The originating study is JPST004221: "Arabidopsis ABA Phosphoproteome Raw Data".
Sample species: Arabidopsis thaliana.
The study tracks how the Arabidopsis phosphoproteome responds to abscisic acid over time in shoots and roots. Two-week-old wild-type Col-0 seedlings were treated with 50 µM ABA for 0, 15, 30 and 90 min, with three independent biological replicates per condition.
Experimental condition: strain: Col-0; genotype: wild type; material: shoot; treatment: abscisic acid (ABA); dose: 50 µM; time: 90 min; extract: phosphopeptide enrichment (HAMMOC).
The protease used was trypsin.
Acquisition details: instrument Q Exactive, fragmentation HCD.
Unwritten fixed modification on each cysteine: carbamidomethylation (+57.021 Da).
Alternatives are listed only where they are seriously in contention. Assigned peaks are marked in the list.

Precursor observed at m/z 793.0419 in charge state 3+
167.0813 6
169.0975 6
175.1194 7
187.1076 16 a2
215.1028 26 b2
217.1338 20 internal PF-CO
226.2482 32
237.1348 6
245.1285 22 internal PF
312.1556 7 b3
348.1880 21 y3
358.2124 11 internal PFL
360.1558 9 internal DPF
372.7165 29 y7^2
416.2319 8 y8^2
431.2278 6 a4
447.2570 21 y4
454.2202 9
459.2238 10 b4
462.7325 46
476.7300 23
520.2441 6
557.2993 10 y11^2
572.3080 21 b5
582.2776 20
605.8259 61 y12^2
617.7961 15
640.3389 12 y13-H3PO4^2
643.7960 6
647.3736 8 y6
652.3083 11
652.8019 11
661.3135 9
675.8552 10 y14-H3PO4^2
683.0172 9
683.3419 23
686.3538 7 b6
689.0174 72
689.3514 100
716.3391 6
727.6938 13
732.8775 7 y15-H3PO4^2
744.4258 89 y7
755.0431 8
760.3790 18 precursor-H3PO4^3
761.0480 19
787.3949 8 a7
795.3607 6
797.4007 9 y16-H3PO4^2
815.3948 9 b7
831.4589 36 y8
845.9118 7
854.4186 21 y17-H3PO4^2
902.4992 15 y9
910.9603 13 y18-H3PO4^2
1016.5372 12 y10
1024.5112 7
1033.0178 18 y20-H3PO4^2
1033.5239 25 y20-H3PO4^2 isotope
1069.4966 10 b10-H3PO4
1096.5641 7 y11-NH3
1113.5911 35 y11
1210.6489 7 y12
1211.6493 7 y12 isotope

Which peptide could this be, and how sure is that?
VDPFLNENAS[Phospho]PPNASPSIVNSK
How sure: very strong, 99%

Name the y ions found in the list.
y3, y4, y6, y7, y8, y9, y10, y11 and y12.

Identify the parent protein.
Glycerate dehydrogenase HPR, peroxisomal (HPR, Q9C9W5), residues 356 to 377 (shared; other genes: 2).

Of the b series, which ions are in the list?
b2, b3, b4, b5, b6 and b7.